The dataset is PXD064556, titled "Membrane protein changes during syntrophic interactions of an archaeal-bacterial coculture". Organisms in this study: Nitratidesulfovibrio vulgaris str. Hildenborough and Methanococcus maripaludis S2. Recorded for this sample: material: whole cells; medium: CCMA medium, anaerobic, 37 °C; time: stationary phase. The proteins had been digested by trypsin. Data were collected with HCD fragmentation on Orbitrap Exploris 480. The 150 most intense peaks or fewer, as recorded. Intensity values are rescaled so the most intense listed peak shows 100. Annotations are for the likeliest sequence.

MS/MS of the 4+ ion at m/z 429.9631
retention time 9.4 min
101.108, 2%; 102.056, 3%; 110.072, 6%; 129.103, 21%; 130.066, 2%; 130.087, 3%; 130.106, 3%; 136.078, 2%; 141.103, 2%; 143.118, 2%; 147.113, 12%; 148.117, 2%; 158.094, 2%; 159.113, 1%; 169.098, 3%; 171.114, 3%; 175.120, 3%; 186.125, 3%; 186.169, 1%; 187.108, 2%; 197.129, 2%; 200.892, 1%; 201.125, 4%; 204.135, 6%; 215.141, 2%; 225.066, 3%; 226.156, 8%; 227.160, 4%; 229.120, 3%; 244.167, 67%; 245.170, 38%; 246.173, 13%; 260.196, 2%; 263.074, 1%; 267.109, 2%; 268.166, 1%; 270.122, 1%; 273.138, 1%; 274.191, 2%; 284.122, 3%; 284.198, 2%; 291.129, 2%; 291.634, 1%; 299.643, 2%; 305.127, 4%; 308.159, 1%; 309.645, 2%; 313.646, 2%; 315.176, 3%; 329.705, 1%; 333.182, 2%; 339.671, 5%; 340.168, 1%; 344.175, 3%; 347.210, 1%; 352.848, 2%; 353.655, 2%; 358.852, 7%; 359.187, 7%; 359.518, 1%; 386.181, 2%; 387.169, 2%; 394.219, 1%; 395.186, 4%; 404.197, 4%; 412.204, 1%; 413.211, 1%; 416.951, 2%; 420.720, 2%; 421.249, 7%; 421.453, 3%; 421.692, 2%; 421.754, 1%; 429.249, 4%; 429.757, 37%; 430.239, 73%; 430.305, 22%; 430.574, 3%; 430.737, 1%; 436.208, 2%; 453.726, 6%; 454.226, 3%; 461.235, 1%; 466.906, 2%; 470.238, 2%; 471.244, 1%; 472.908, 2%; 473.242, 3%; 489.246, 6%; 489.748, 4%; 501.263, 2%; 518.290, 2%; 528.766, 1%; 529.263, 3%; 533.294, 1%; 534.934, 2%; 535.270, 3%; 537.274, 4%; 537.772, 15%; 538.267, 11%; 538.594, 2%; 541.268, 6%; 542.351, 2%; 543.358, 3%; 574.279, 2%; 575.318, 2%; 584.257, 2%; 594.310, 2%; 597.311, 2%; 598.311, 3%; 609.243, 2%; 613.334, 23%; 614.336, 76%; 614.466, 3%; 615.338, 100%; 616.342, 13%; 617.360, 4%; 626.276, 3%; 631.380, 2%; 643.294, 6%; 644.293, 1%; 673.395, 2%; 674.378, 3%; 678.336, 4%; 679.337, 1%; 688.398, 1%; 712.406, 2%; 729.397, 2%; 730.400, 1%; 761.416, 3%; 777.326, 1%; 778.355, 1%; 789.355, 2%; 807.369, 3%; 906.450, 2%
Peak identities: imm. K at 101.108; imm. E at 102.056; imm. H at 110.072; y(1)-H2O at 129.103; y(1)-NH3 at 130.087; y(1)-H2O M+1 at 130.106; y(1) at 147.113; y(1) M+1 at 148.117; y(2)-H2O at 186.125; y(2)-NH3 at 187.108; y(2) at 204.135; b(3)++ at 229.120; int PAV at 268.166; a(2) at 273.138; y(3) at 333.182; y(6)++ at 339.671; y(10)+++ at 358.852; y(10)+++ M+1 at 359.187; y(10)+++ M+2 at 359.518; y(7)-H2O++ at 395.186; y(7)++ at 404.197; y(8)++ at 453.726; y(8)++ M+1 at 454.226; y(4) at 470.238; y(4) M+1 at 471.244; y(13)+++ at 472.908; y(13)+++ M+1 at 473.242; y(9)++ at 489.246; y(9)++ M+1 at 489.748; y(10)-H2O++ at 528.766; y(10)-NH3++ at 529.263; y(14)+++ at 534.934; y(14)+++ M+1 at 535.270; y(10)++ at 537.772; y(5) at 541.268; b(5)-NH3 at 626.276; b(5) at 643.294; b(5) M+1 at 644.293; y(6) at 678.336; y(6) M+1 at 679.337; y(7)-H2O at 789.355; y(7) at 807.369; y(8) at 906.450
Suggested sequence: NWRGEPAVEHAHEGK
Confidence: confident
Alternatives: none
Mods: none; Error: +6.1 ppm; Intensity explained: 22%; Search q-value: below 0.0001; From protein: Nitrogen fixation protein NifU (DVU_0665, Q72EB3); Protein positions: 119-133; Organism: Nitratidesulfovibrio vulgaris; Precursor neutral mass: 1715.823 Da; Order taken from the database: G4-E5